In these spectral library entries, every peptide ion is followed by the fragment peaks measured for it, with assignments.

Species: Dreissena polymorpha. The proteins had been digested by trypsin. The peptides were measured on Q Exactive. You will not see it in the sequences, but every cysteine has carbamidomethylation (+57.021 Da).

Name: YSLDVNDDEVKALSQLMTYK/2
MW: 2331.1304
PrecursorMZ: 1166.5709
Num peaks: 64
175.119 139
213.042 159
223.107 104 a(2)
226.119 256
233.128 125
251.103 254 b(2)
310.177 326 y(2)
316.151 150 int. SLD
325.190 150
346.174 182 b(3)-H2O
368.160 89
375.165 149
411.225 417 y(3)
420.203 153
446.206 131
479.210 402 b(4)
542.264 334 y(4)
550.291 139 a(5)
557.247 127
560.275 89 b(5)-H2O
573.214 106
578.285 147 b(5)
603.277 114
604.333 130
655.347 252 y(5)
750.347 94
775.426 98
870.443 374 y(7)
877.931 106 y(15)++
879.404 116
927.467 154 y(16)++
938.502 126
983.526 246 y(8)
984.986 126 y(17)++
1017.447 88
1026.466 171
1041.525 128 y(18)++
1054.563 505 y(9)
1085.542 118
1106.579 111
1158.072 201 prec-NH3++
1182.656 410 y(10)
1281.741 168 y(11)
1282.719 95
1309.647 88
1323.640 999
1331.656 100
1349.620 137 b(12)
1410.761 163 y(12)
1434.667 247
1435.689 171
1451.701 313
1462.705 143 b(13)
1525.798 196 y(13)
1564.786 276
1565.757 167
1566.783 104
1635.247 118
1640.833 215 y(14)
1711.854 132
1713.842 91
1737.831 106 y(15)-NH3
1754.871 399 y(15)
1853.909 83 y(16)
Match confidence: 0.99

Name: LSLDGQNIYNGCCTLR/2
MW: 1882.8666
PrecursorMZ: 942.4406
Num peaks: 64
136.076 352 immonium Y
147.113 30
159.091 37
173.129 109 a(2)
175.119 192 y(1)
185.128 164
186.087 61 int. GQ
201.124 175 b(2)
229.118 62 int. LD
283.103 35
284.195 80
288.202 32 y(2)
296.197 89 b(3)-H2O
300.130 60 int. GQN
301.114 94 int. DGQ
316.150 36 int. SLD
389.249 57 y(3)
415.157 34 int. DGQN
430.244 103
483.218 74
549.282 36 y(4)
596.305 101 b(6)-H2O
614.330 150
634.295 87
642.804 81
643.308 100
676.834 61
691.356 32
693.319 31
699.350 34
699.851 35
700.357 62
709.309 73 y(5)
710.338 35
711.328 86 b(7)-NH3
742.360 34
756.912 34
766.335 335 y(6)
856.393 32
863.351 70 y(7)-NH3
880.375 379 y(7)
970.496 32
974.455 33
1026.409 107 y(8)-NH3
1043.439 999 y(8)
1045.434 164
1054.421 32
1127.585 92
1142.605 63
1156.516 279 y(9)
1173.638 60
1191.592 179
1192.576 80
1197.585 33
1201.578 91
1253.539 36 y(10)-NH3
1270.571 371 y(10)
1314.670 35
1398.626 79 y(11)
1399.652 36
1438.636 71 y(12)-NH3
1455.638 176 y(12)
1570.674 162 y(13)
1601.670 30
Match confidence: 0.99

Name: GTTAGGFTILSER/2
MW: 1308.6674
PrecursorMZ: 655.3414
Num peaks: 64
101.071 106
102.055 80 immonium E
110.072 168
120.081 320 immonium F
126.055 215
127.086 66
129.102 407
130.086 120
131.081 68 a(2)
136.076 456
138.055 204
141.066 91 b(2)-H2O
143.118 67
145.097 165 int. TA-CO
147.113 172
155.081 68 int. TA-H2O
159.076 102 b(2)
159.092 144
166.086 61
169.133 158
173.092 142 int. TA
175.119 343 y(1)
185.092 75
185.165 162
186.124 82
191.081 107
191.118 63
196.107 73
197.128 134
198.087 66
199.180 78
201.124 125 int. LS
204.086 110
212.103 73
213.159 113
214.118 80
216.098 57
224.103 329
226.118 65
237.123 278
242.113 444 b(3)-H2O
265.119 82
267.143 91
269.123 61
288.081 72
304.161 62 y(2)
313.151 105 b(4)-H2O
316.115 74
322.154 67
326.173 143
327.171 106
391.193 131 y(3)
504.277 233 y(4)
567.307 61
617.363 160 y(5)
718.411 378 y(6)
761.421 86
865.478 170 y(7)
922.498 348 y(8)
979.520 999 y(9)
1050.556 360 y(10)
1088.609 58
1151.601 87 y(11)
1159.638 87
Match confidence: 0.99

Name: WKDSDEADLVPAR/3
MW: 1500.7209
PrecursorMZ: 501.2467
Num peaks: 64
110.072 154
115.050 67
115.086 80
120.081 254
127.086 114
129.102 686
130.065 43
130.086 78
132.081 43
136.076 388
141.102 81
142.122 40
143.118 98
147.112 83
158.092 109 b(2)++
159.091 228 immonium W
169.097 94
170.060 122
171.112 42
172.108 95 y(3)++
173.128 151
175.119 772 y(1)
177.103 153
185.092 118
186.123 72
187.070 40
187.144 128
197.128 96
201.123 191
213.086 81
213.576 78
215.139 152
216.097 125
228.133 75
229.118 84
242.113 145
242.185 67
246.155 73 y(2)
261.155 42
298.154 96 b(2)-NH3
326.182 171 y(3)-NH3
343.208 999 y(3)
345.139 72
372.188 71
374.212 114
442.278 330 y(4)
484.286 39
503.253 126
517.306 84
555.362 218 y(5)
575.373 57
617.358 89
630.388 103
641.852 39
646.404 109
657.329 83
668.317 98
670.388 189 y(6)
729.459 80
761.299 100
785.452 193
797.356 92
800.496 97
947.371 190 b(8)
Match confidence: 0.99

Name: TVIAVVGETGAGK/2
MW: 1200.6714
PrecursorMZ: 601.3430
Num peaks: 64
84.045 20 immonium E-H2O
84.081 60 immonium K-NH3
86.097 346 immonium L/I
101.071 66
110.071 42
120.080 14
128.107 22
129.102 122 y(1)-H2O
130.086 13 y(1)-NH3
136.075 23
143.118 15 int. AV-CO
147.113 47 y(1)
157.133 96 int. IA-CO
171.113 36 int. AV
171.149 47 int. VV-CO
173.128 999 a(2)
175.118 48
181.096 13
185.128 235 int. IA
199.143 16 int. VV
201.123 798 b(2)
204.134 105 y(2)
213.159 20 int. VI
225.159 14
230.115 19 int. TGA
239.175 19
254.149 40
269.186 18
272.161 39
275.171 71 y(3)
284.196 123 int. VIA
286.140 17 int. VGE
288.117 15 int. GET
296.196 23 b(3)-H2O
312.191 15
314.207 219 b(3)
332.191 169 y(4)
353.217 56
367.233 104 b(4)-H2O
371.229 22
383.264 14 int. VIAV
385.244 181 b(4)
398.163 15
416.176 35
433.240 232 y(5)
439.294 16
456.316 14 a(5)
466.300 44 b(5)-H2O
470.225 15
484.310 38 b(5)
515.243 37
544.267 20 y(6)-H2O
562.279 74 y(6)
596.304 13
619.189 20
619.304 465 y(7)
685.352 18
690.772 13
700.360 49 y(8)-H2O
718.372 456 y(8)
817.442 294 y(9)
870.447 14
888.477 314 y(10)
1001.563 193 y(11)
Match confidence: 0.99